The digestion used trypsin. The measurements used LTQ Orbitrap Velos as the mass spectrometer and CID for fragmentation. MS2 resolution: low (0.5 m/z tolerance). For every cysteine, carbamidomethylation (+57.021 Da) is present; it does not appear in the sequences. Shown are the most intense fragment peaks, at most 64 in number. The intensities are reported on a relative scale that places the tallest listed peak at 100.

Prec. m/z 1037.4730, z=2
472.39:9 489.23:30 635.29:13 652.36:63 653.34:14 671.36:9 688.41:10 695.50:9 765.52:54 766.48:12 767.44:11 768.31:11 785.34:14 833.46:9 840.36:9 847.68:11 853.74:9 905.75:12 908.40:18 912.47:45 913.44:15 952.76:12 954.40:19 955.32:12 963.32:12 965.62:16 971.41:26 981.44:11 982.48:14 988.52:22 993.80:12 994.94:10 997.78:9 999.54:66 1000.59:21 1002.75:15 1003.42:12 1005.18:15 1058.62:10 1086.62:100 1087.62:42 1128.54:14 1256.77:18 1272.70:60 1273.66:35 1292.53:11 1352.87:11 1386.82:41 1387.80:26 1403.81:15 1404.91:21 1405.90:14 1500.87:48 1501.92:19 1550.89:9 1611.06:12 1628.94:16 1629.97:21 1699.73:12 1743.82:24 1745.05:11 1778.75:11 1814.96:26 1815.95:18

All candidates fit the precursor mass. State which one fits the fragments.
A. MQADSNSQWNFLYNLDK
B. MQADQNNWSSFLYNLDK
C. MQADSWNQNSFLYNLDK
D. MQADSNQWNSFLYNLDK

Option B. The number of matched b and y ions is 9 for A, 16 for B, 11 for C and 10 for D.

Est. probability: 0.99
Ions assigned: 472.39 is y_4-NH3, 489.23 is y_4, 635.29 is y_5-NH3, 652.36 is y_5, 653.34 is y_5 M+1, 671.36 is b_6-NH3, 688.41 is b_6, 765.52 is y_6, 766.48 is y_6 M+1, 785.34 is b_7-NH3, 912.47 is y_7, 913.44 is y_7 M+1, 971.41 is b_8-NH3, 982.48 is y_8-NH3, 988.52 is b_8, 999.54 is y_8, 1000.59 is y_8 M+1, 1058.62 is b_9-NH3, 1086.62 is y_9, 1087.62 is y_9 M+1, 1272.70 is y_10, 1273.66 is y_10 M+1, 1292.53 is b_11-NH3, 1386.82 is y_11, 1387.80 is y_11 M+1, 1500.87 is y_12, 1501.92 is y_12 M+1, 1628.94 is y_13, 1699.73 is b_14, 1743.82 is y_14, 1814.96 is y_15, 1815.95 is y_15 M+1